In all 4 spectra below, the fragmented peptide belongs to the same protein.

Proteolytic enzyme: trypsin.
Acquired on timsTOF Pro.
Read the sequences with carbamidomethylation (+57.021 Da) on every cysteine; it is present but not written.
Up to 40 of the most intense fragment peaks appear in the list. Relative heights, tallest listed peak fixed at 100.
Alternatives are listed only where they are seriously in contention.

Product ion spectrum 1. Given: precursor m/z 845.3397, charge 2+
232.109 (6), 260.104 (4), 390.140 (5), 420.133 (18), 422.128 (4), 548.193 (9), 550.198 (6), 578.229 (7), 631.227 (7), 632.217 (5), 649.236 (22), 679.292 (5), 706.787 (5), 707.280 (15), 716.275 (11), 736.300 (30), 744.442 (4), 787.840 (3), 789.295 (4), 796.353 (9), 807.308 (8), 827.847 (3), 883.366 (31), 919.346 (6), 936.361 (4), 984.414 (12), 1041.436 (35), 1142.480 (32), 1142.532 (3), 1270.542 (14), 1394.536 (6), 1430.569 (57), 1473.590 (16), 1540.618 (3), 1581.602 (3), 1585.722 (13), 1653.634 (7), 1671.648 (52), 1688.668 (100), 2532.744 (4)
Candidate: CVCQTGTFGTNCER
Match probability: 0.99
Fragment annotation:
m/z 578.23: y4
m/z 736.30: y6
m/z 883.37: y7
m/z 984.41: y8
m/z 1041.44: y9
m/z 1142.48: y10
m/z 1270.54: y11
m/z 1430.57: y12
m/z 260.10: b2
m/z 420.13: b3
m/z 548.19: b4
m/z 649.24: b5
m/z 807.31: b7
m/z 706.79: y12-H2O++
m/z 707.28: y12-NH3++
m/z 631.23: b5-H2O
m/z 632.22: b5-NH3
m/z 789.30: b7-H2O
m/z 936.36: b8-H2O
m/z 232.11: a2
m/z 390.14: int. CQT

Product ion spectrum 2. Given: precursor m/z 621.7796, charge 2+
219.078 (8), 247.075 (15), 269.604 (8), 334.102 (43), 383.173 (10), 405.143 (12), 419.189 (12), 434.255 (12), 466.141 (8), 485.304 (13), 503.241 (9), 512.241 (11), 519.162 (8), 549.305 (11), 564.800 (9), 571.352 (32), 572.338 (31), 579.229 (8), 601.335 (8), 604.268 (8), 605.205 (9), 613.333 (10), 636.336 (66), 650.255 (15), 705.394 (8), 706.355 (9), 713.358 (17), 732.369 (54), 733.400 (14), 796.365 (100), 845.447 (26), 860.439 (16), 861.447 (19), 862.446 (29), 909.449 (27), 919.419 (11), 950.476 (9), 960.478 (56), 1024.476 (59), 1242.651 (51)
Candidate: SMDLCSM(ox)AALK
Match probability: 0.99
Fragment annotation:
m/z 549.31: y5
m/z 636.34: y6
m/z 796.37: y7
m/z 909.45: y8
m/z 1024.48: y9
m/z 219.08: b2
m/z 334.10: b3
m/z 485.30: y5-CH4SO
m/z 572.34: y6-CH4SO
m/z 732.37: y7-CH4SO
m/z 845.45: y8-CH4SO
m/z 960.48: y9-CH4SO
m/z 466.14: int. CSM(ox)A

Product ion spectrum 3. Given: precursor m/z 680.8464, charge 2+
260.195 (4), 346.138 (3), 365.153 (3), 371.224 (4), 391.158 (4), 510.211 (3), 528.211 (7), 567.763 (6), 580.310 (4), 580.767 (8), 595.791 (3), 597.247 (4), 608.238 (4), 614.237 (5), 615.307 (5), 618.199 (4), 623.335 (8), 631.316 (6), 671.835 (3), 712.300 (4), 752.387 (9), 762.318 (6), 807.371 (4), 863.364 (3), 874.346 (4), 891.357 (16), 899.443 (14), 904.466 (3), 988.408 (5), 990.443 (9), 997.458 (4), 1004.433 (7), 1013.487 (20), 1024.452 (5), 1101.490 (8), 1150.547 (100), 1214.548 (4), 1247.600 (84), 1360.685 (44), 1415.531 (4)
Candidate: IPHNFESFEIK
Match probability: 0.99
Fragment annotation:
m/z 260.20: y2
m/z 623.34: y5
m/z 899.44: y7
m/z 1013.49: y8
m/z 1150.55: y9
m/z 1247.60: y10
m/z 1101.49: b9
m/z 371.22: y3-H2O
m/z 807.37: b7-H2O
m/z 671.84: p-H2O++
m/z 1360.69: p
m/z 391.16: int. NFE
m/z 712.30: int. PHNFES

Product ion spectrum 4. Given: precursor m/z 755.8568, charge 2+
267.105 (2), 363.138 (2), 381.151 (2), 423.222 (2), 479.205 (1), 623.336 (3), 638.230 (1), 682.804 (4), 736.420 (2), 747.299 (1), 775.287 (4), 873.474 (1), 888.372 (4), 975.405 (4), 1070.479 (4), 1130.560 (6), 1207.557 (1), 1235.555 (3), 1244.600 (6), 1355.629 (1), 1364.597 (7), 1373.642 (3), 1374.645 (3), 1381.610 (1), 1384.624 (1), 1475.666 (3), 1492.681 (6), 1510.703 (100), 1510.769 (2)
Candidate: HENPCHISIFEK
Match probability: 0.99
Fragment annotation:
m/z 423.22: y3
m/z 623.34: y5
m/z 736.42: y6
m/z 873.47: y7
m/z 1130.56: y9
m/z 1244.60: y10
m/z 1373.64: y11
m/z 267.11: b2
m/z 381.15: b3
m/z 638.23: b5
m/z 775.29: b6
m/z 888.37: b7
m/z 975.41: b8
m/z 1235.56: b10
m/z 1364.60: b11
m/z 682.80: b11++
m/z 1355.63: y11-H2O
m/z 363.14: b3-H2O
m/z 479.21: b8-H2O++
m/z 1070.48: b9-H2O
m/z 747.30: a6
m/z 1207.56: a10
m/z 1510.70: p
m/z 1374.65: y11 iso1

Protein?
Complement component 6, duplicate 2 (LOC116034818, A0A8D0DE00, Sander lucioperca).

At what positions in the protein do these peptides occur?
IPHNFESFEIK (319-329), CVCQTGTFGTNCER (573-586), HENPCHISIFEK (639-650), SMDLCSMAALK (940-950).

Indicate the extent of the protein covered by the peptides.
48 of its 967 residues (5%).